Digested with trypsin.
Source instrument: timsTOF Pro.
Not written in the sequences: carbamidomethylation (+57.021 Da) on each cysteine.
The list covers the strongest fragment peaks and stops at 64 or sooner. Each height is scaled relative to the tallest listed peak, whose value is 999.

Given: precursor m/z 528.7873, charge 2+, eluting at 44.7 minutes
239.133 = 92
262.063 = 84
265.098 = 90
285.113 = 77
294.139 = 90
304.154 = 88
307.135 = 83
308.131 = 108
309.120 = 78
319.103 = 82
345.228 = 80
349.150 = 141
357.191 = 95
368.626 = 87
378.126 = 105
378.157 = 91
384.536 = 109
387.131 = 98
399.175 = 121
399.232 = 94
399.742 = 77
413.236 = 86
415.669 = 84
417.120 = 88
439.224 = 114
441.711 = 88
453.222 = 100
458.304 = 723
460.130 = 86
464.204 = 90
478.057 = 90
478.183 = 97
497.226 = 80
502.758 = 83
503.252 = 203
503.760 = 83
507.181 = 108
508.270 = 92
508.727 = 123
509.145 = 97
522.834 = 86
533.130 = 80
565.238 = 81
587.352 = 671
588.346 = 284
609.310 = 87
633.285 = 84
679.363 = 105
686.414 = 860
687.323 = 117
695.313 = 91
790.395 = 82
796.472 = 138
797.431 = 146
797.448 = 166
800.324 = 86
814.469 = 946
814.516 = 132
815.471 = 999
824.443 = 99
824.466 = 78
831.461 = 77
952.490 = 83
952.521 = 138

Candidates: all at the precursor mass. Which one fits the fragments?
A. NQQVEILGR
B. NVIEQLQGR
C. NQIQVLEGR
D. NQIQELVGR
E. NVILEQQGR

A fits best.

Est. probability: 99%
Peak assignments:
345.23,y3
399.23,y7-NH3 2+
413.24,internal EILG
458.30,y4
587.35,y5
686.41,y6
796.47,y7-H2O
797.45,y7-NH3
814.47,y7